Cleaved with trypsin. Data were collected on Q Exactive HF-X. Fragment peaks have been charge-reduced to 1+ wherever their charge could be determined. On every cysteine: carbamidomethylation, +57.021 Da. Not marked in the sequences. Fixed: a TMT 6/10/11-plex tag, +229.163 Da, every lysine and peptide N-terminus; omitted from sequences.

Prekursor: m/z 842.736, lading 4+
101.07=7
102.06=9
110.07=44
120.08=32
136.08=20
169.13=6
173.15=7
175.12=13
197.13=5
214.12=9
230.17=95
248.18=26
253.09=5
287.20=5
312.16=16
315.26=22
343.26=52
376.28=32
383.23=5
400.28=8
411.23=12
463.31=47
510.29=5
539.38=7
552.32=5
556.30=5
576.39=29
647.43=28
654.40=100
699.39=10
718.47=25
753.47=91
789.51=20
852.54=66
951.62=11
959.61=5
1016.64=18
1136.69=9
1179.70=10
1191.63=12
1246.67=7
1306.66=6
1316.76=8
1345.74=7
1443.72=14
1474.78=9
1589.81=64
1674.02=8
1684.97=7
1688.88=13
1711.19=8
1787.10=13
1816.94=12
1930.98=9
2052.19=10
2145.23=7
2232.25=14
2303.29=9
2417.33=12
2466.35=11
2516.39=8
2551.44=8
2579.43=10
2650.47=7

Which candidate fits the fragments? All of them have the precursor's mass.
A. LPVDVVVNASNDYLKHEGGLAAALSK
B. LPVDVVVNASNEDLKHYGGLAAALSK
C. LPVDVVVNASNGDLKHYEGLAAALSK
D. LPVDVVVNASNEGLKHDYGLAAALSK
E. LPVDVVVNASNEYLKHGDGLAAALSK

Candidate B: LPVDVVVNASNEDLKHYGGLAAALSK.

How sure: 99%
Annotation: 654.40 (b4), 230.17 (whole tag), 753.47 (b5), 852.54 (b6), 343.26 (b1), 463.31 (y2), 110.07 (imm(H)), 376.28 (y1), 576.39 (y3), 647.43 (y4), 718.47 (y5), 315.26 (a1), 789.51 (y6), 136.08 (imm(Y)), 1016.64 (y9), 312.16 (PVD internal), 2232.25 (y17), 1787.10 (y13), 411.23 (PVDV internal), 2417.33 (y19), 2466.35 (b19), 951.62 (b7), 1179.70 (y10), 2579.43 (b20), 2052.19 (b15), 214.12 (VN internal), 1136.69 (b9), 2303.29 (y18), 102.06 (imm(E)), 1674.02 (y12), 2551.44 (a20), 2516.39 (y20), 1316.76 (y11), 539.38 (b3), 2145.23 (y16), 2650.47 (b21), 169.13 (PV-CO internal), 197.13 (PV internal), 959.61 (y8), 510.29 (PVDVV internal)